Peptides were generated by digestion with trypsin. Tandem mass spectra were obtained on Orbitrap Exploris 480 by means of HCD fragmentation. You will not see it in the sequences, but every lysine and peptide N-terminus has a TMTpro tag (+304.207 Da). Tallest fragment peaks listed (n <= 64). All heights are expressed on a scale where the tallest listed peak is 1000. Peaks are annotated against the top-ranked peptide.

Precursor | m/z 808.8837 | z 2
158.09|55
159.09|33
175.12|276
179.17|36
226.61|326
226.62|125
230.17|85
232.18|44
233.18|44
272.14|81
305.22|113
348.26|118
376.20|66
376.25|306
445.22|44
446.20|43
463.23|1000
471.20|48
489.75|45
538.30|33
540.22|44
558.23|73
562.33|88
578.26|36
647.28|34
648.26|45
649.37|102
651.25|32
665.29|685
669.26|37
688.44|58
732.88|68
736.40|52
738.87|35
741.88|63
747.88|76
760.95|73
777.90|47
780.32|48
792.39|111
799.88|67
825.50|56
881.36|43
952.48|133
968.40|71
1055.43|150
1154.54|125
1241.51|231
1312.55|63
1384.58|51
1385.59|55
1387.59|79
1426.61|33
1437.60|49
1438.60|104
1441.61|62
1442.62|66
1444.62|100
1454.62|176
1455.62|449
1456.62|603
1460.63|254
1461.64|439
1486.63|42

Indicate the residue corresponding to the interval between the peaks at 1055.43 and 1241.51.
A gap of 186.08 fits tryptophan (W), residue mass 186.08.

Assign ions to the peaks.
175.12,y1+ +R
376.20,y3+ +SN
463.23,y4+ +S
578.26,y5+ +D
665.29,y6+ +S
780.32,y7+ +D
881.36,y8+ +T
968.40,y9+ +S
1055.43,y10+ +S
1241.51,y11+ +W
376.25,b1+ +A
562.33,b2+ +W
649.37,b3+ +S
736.40,b4+ +S
952.48,b6+ +TD
1154.54,b8+ +SD
158.09,y1-NH3+
272.14,y2-NH3+
445.22,y4-H2O+
446.20,y4-NH3+
647.28,y6-H2O+
648.26,y6-NH3+
348.26,a1+
799.88,parent-H2O++
159.09,immonium W
305.22,tag ion

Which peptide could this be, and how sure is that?
AWSSTDSDSSNR [99%]

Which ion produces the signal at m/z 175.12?
Ion: y1+. m/z: 175.12. Corresponds to the last residue (R), charge 1+.

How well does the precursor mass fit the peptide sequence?
The calculated value is m/z 808.8772, and the resulting error is +8.0 ppm.

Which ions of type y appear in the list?
y1, y3, y4, y5, y6, y7, y8, y9, y10 and y11.